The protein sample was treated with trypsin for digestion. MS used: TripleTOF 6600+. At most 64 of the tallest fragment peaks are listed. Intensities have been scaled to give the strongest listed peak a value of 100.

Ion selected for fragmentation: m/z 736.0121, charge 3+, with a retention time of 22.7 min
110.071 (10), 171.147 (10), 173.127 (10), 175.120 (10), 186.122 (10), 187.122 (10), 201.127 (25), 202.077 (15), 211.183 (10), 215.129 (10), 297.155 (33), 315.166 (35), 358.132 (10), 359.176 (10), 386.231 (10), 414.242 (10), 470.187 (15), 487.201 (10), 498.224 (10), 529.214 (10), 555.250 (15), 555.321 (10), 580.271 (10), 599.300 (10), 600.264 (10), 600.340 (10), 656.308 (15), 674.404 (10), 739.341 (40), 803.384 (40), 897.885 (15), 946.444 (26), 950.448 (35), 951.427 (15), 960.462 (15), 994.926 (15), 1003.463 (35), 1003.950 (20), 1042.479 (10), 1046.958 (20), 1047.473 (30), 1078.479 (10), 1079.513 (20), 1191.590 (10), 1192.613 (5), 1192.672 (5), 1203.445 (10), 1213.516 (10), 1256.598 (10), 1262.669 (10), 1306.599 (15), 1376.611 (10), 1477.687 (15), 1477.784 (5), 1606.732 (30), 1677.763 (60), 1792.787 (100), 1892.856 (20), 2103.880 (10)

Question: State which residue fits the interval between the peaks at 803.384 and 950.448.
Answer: The two peaks differ by 147.064; this matches phenylalanine (F), residue mass 147.068.

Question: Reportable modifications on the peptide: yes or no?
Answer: Negative.

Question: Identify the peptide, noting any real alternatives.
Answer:
* ISNVDAEGNDLQFFTHNER (99%)

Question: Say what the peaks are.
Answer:
175.120 y1
656.308 y5
803.384 y6
950.448 y7
1191.590 y9
1306.599 y10
1477.687 y12
739.341 y12++
1606.732 y13
1677.763 y14
1792.787 y15
946.444 y16++
1003.463 y17++
1046.958 y18++
201.127 b2
315.166 b3
414.242 b4
1256.598 b12
994.926 y17-NH3++
297.155 b3-H2O
173.127 a2
110.071 imm. H

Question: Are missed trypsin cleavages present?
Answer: No missed cleavages.

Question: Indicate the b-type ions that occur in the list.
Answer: b2, b3, b4 and b12.

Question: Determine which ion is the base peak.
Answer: m/z: 1792.787 | Ion: y15 | Description: the last 15 residues (DAEGNDLQFFTHNER), charge 1+